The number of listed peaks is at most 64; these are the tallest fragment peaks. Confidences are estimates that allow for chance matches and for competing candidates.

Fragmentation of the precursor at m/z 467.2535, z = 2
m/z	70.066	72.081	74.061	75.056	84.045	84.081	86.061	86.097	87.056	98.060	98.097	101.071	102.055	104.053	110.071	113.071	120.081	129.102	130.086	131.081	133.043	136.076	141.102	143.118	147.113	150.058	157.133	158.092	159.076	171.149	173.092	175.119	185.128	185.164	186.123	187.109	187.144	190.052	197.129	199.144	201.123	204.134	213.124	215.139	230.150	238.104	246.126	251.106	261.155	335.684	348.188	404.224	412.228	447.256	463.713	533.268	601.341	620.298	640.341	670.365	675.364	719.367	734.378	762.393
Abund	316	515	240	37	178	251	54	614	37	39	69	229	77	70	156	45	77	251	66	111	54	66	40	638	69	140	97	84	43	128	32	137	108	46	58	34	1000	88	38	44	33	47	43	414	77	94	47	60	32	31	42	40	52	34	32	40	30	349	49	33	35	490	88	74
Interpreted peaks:
y1 +R	175.119
y3 +QT	404.224
y4 +E	533.268
y5 +S	620.298
y6 +V	719.367
b2 +TL	215.139
y1-NH3	158.092
b2-H2O	197.129
a1	74.061
a2	187.144
internal VS	187.109
Imm-V	72.081
Imm-E-H2O	84.045
Imm-L/I	86.097
Imm-Q	101.071
Imm-E	102.055
Possible identities:
* TLVSEQTR (high, 99%)
Calculated mass: 932.4927 Da
Precursor mass error: -0.3 ppm
Intensity explained: 52%
Bonds covered: 5 of 7
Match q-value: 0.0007
Precursor neutral mass: 932.492 Da
Termini: one end was not made by the enzyme
Residues whose order the peaks leave open: T1-L2, Q6-T7

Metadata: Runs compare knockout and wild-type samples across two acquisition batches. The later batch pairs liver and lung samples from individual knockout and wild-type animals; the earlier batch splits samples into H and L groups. Conditions of this sample: material: liver. Protein digestion was performed with trypsin. The method of fragmentation was HCD.